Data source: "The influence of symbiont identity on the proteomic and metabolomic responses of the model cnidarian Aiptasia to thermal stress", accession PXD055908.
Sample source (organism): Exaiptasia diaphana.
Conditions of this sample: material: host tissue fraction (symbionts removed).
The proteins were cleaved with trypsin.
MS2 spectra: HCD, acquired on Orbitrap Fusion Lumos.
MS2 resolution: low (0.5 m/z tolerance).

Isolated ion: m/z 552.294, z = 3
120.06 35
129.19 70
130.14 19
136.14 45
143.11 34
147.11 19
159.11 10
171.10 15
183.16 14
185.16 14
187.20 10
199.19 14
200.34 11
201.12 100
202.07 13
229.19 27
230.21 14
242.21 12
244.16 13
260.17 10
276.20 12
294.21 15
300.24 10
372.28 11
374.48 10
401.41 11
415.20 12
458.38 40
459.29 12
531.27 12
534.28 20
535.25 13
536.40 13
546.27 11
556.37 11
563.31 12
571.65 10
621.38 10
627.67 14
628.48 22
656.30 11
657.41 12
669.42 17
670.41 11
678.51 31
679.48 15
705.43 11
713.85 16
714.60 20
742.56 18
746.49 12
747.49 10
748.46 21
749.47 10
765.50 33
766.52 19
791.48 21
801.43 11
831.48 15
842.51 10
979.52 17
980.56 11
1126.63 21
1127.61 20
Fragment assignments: 147.11 y_1+ | 260.17 y_2+ | 458.38 y_4+ | 621.38 y_5+ | 765.50 y_7+ | 979.52 y_9+ | 1126.63 y_10+ | 229.19 b_2+ | 300.24 b_3+ | 401.41 b_4+ | 791.48 b_7+ | 129.19 y_1-H2O+ | 242.21 y_2-H2O+ | 748.46 y_7-NH3+ | 201.12 a_2+ | 678.51 y_6+ or y_12++ | 120.06 imm. F | 136.14 imm. Y | 459.29 y_4+ isotope | 749.47 y_7-NH3+ isotope | 766.52 y_7+ isotope | 980.56 y_9+ isotope
Best match: DLATKFDVSGYPTIK (99%)
Modified residues: none
Chemical formula: C76H119N17O24
Cleavages seen: 11 of 14
Source protein: protein disulfide-isomerase (A0A913Y074)
Residues: 90-104
Observed mass: 1653.860 Da
Order not fixed by the main ion series: D1-L2, S9-G10, P12-T13